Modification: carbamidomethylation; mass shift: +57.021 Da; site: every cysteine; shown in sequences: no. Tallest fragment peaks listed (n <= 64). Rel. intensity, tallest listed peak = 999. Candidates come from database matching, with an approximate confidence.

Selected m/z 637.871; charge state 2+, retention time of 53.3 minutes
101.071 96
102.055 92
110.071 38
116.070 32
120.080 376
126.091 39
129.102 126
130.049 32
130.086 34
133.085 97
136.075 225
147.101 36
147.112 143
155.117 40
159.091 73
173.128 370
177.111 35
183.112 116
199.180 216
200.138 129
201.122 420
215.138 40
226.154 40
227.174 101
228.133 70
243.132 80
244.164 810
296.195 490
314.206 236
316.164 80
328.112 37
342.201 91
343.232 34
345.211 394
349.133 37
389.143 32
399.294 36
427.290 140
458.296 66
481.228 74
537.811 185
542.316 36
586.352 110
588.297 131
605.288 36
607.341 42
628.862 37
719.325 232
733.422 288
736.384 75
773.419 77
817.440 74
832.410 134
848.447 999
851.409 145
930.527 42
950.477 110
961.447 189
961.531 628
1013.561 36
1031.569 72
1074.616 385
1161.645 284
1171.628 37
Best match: LSLLDFQITPK
Posterior probability: 0.99
PTMs: none | Monoisotopic mass: 1273.7282 Da | Cleavages seen: 10 of 10 | From protein: Cholesteryl ester transfer protein (CETP, P11597) | Residues: 399-409 | Organism: Homo sapiens | Measured neutral mass: 1273.727 Da | Order not shown by the fragments: none
Marked peaks: y7 = 848.45, y2 = 244.16, y8 = 961.53, b3-H2O = 296.20, b2 = 201.12, y3 = 345.21, y9 = 1074.62, imm F = 120.08, a2 = 173.13, y6 = 733.42, y10 = 1161.65, b3 = 314.21, int LL-CO = 199.18, y9 2+ = 537.81, y1 = 147.11, b4 = 427.29, y1-H2O = 129.10, b2-H2O = 183.11, y5 = 586.35, int LL = 227.17, imm Q = 101.07, int LLD = 342.20, b7 = 817.44, b9 = 1031.57, y4 = 458.30, b8 = 930.53, y2-H2O = 226.15, int IT = 215.14, precursor-H2O 2+ = 628.86, a4 = 399.29, b9-H2O = 1013.56, b5 = 542.32, y1-NH3 = 130.09

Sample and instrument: The sample analysed here came from Homo sapiens. Sample conditions: material: urine. Spectra were acquired by HCD fragmentation.